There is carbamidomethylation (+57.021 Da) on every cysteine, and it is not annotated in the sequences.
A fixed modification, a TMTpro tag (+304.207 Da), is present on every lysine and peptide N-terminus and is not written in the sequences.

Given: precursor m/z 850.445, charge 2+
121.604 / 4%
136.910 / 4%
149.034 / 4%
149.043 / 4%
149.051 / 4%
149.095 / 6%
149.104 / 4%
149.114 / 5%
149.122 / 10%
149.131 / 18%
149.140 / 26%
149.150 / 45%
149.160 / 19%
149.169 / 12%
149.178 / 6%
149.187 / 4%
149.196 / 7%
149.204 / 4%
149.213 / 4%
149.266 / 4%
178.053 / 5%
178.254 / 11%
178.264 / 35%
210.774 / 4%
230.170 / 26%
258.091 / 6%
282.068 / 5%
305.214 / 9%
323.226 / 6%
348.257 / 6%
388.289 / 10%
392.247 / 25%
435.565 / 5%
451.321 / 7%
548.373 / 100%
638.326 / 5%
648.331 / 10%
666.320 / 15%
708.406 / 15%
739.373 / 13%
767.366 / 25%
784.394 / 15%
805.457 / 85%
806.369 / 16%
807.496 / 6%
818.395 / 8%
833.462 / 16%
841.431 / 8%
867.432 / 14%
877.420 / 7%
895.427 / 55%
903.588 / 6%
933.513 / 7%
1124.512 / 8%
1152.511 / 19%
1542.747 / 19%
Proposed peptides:
- SCNTQPCPK: 99%
Modifications: only the fixed ones; Calculated mass: 1698.8679 Da; Bonds covered: 7 of 8; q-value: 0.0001; Species: Mus musculus; Order not fixed by the main ion series: C2-N3
Fragment ions:
  258.091 int(PC)
  305.214 cleaved tag
  392.247 b1
  451.321 y1
  548.373 y2
  638.326 a3
  666.320 b3
  708.406 y3
  739.373 a4
  767.366 b4
  805.457 y4
  841.431 precursor-H2O++
  867.432 a5
  877.420 b5-H2O
  895.427 b5
  933.513 y5
  1124.512 a7
  1152.511 b7

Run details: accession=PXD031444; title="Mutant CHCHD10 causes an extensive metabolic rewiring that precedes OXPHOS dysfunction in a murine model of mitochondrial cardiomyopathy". The sample was obtained from Mus musculus. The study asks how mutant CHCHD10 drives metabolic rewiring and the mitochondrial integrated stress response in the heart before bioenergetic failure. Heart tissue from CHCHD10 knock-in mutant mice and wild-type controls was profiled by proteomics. Sample details: material: heart. Proteins were subjected to digestion with trypsin. The instrument was Orbitrap Fusion Lumos, and the fragmentation method was HCD.